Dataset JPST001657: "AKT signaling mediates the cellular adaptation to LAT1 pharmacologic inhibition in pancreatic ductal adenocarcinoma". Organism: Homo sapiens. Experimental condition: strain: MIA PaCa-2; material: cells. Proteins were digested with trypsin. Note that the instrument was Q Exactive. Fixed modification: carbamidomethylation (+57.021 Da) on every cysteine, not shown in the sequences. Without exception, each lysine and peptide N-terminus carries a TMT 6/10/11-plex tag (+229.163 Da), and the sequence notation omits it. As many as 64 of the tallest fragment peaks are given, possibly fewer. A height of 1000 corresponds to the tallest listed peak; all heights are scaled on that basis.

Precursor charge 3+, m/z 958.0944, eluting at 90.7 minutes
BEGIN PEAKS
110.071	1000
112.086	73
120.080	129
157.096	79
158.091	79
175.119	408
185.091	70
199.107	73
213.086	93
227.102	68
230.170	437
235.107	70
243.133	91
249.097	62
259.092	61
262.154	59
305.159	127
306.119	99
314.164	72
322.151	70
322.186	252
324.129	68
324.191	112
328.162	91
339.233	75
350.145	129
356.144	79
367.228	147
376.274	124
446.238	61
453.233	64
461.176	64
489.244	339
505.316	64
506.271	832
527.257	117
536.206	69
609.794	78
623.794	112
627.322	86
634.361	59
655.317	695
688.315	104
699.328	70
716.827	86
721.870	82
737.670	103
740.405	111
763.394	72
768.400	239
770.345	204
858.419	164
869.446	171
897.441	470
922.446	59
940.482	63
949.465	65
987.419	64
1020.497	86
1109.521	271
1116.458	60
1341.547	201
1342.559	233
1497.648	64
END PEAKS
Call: HCQLEPDHEGVPEETDDFGEFR [99%]
Theoretical neutral mass: 2871.2609 Da
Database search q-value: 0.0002
From protein: Transportin-3 (TNPO3, Q9Y5L0)
Position in protein: 379-400
Protein's organism: Homo sapiens
Precursor neutral mass: 2871.261 Da
Order not shown by the fragments: P6-D7, P12-D16, D17-E20
Fragment ions: 110.071 (immonium H), 655.317 (b3), 897.441 (b5), 230.170 (intact tag), 175.119 (y1), 1109.521 (b7), 322.186 (y2), 768.400 (b4), 1342.559 (y11 isotope), 770.345 (y6), 1341.547 (y11), 869.446 (a5), 367.228 (b1), 120.080 (immonium F), 350.145 (PDH internal), 305.159 (y2-NH3), 527.257 (b2), 623.794 (b8++), 740.405 (a4), 688.315 (b9++), 306.119 (HEG-H2O internal), 213.086 (PD internal), 243.133 (LE internal), 328.162 (b3++), 716.827 (b10++), 627.322 (a3), 158.091 (y1-NH3), 356.144 (PEE internal), 157.096 (GV internal), 339.233 (a1), 199.107 (EP-CO internal), 112.086 (immonium R-NH3), 185.091 (PD-CO internal), 536.206 (PDHEG internal), 324.129 (HEG internal), 227.102 (EP internal), 1497.648 (y13), 259.092 (EE internal)